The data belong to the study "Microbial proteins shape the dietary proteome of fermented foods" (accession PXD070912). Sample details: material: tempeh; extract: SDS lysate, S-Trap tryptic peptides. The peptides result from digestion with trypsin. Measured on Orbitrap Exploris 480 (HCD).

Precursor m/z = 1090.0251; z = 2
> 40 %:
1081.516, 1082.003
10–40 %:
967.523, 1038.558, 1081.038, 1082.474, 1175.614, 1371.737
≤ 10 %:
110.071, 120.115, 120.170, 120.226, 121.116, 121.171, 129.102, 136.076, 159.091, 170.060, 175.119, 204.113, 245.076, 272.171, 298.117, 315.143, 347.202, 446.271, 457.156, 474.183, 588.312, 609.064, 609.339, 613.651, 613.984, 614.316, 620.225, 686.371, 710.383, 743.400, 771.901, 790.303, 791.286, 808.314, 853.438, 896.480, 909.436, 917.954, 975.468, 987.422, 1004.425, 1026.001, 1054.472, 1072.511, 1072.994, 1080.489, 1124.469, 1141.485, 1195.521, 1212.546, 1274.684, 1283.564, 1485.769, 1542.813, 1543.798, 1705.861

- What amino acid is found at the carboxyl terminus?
  R, arginine.

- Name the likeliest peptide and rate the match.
  1. QTDEYGNPVHAASVTYVATR (99%)

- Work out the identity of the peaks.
  175.119	y1+
347.202	y3+
446.271	y4+
609.339	y5+
710.383	y6+
896.480	y8+
967.523	y9+
1038.558	y10+
1175.614	y11+
588.312	y11++
1274.684	y12+
1371.737	y13+
686.371	y13++
1485.769	y14+
743.400	y14++
1542.813	y15+
771.901	y15++
1705.861	y16+
853.438	y16++
917.954	y17++
975.468	y18++
1026.001	y19++
474.183	b4+
808.314	b7+
1004.425	b9+
1141.485	b10+
1212.546	b11+
1283.564	b12+
909.436	y17-NH3++
457.156	b4-NH3+
620.225	b5-NH3+
790.303	b7-H2O+
791.286	b7-NH3+
987.422	b9-NH3+
1124.469	b10-NH3+
1195.521	b11-NH3+
1081.038	parent-H2O++
1081.516	parent-NH3++
245.076	internal DE
110.071	imm. H
136.076	imm. Y

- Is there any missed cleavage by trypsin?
  Count: 0.

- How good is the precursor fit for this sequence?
  Calculated m/z: 1090.0244; error: +0.7 ppm.